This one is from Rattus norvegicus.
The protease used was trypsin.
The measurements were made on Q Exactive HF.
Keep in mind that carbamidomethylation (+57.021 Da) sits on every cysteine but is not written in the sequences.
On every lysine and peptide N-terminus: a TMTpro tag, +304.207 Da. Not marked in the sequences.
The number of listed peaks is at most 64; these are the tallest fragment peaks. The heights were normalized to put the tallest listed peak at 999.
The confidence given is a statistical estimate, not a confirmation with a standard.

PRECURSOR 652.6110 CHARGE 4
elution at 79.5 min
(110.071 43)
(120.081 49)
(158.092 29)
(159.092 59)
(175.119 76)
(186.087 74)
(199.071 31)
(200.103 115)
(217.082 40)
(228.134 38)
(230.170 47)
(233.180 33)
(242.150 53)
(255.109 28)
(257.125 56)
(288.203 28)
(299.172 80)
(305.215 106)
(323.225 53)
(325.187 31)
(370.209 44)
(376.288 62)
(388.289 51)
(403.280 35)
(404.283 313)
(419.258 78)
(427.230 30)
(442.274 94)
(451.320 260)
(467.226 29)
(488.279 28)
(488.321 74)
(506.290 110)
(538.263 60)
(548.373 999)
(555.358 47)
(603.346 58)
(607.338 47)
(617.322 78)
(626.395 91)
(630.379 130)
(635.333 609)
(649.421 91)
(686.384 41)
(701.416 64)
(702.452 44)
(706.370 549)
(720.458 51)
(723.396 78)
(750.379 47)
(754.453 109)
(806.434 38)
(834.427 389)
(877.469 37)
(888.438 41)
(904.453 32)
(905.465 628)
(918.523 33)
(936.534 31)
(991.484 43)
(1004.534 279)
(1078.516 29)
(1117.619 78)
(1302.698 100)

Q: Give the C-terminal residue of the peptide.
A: Lysine, written K.

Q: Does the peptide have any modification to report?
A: None to report.

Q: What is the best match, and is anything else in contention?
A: NSEAQAVIQGALNASEATPK, confident, 99%

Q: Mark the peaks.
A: 158.092 (int(QG-CO)); 186.087 (int(QG)); 199.071 (int(SE-H2O)); 200.103 (int(AQ)); 217.082 (int(SE)); 228.134 (int(LN)); 242.150 (int(IQ)); 257.125 (int(QGA)); 299.172 (int(QAV)); 305.215 (cleaved tag); 370.209 (int(AQAV)); 419.258 (b1); 451.320 (y1); 488.279 (b2-H2O); 506.290 (b2); 548.373 (y2); 607.338 (a3); 617.322 (b3-H2O); 635.333 (b3); 649.421 (y3); 702.452 (y4-H2O); 706.370 (b4); 720.458 (y4); 806.434 (a5); 834.427 (b5); 877.469 (a6); 888.438 (b6-NH3); 905.465 (b6); 918.523 (y6-H2O); 936.534 (y6); 1004.534 (b7); 1117.619 (b8); 1302.698 (b10)

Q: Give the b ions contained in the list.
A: b1, b2, b3, b4, b5, b6, b7, b8 and b10.

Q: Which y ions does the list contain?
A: y1, y2, y3, y4 and y6.

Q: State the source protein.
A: Neuron navigator 1 (Nav1, D4A5I4), residues 1428 to 1447; number of other genes with the same peptide: 1.

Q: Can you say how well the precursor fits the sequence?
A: The deviation from the calculated m/z of 652.6113 is -0.5 ppm.